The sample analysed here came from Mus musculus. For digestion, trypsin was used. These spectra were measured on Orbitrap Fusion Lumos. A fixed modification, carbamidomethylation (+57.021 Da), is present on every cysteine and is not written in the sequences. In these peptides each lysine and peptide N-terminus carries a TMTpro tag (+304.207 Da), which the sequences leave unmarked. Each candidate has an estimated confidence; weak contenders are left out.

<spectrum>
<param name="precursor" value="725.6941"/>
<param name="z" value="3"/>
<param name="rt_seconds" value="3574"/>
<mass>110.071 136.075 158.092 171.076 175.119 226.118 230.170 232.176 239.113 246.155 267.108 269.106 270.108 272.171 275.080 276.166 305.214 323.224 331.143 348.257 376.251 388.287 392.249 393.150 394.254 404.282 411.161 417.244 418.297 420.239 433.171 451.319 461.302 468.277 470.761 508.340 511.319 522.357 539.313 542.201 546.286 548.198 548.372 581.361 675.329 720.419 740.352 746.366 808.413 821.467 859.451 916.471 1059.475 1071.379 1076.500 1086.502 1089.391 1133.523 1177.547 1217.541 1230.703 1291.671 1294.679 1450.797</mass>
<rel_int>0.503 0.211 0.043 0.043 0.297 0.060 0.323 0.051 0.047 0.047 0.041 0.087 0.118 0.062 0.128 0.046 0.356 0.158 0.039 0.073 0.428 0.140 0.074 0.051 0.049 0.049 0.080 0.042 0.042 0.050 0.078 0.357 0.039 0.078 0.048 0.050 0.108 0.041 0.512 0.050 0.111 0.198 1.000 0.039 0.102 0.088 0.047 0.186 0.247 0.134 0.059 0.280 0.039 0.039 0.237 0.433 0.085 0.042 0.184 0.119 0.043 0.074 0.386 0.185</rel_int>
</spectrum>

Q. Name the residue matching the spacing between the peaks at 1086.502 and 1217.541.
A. The gap is 131.039, which matches methionine (M), residue mass 131.040.

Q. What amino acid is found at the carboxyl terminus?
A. Residue: lysine (K).

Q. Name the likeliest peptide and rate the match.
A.
  AYPGDYDMHTGDPK (0.99)

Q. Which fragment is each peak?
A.
110.07,imm. H
136.08,imm. Y
239.11,int. HT
269.11,int. MH
270.11,int. PGD
305.21,intact tag
348.26,a1
376.25,b1
411.16,int. HTGD
433.17,int. YPGD
451.32,y1
470.76,y6-H2O++
511.32,a2
539.31,b2
548.20,int. PGDYD
548.37,y2
675.33,y9-H2O++
720.42,y4
808.41,b5
821.47,y5
1086.50,b7
1217.54,b8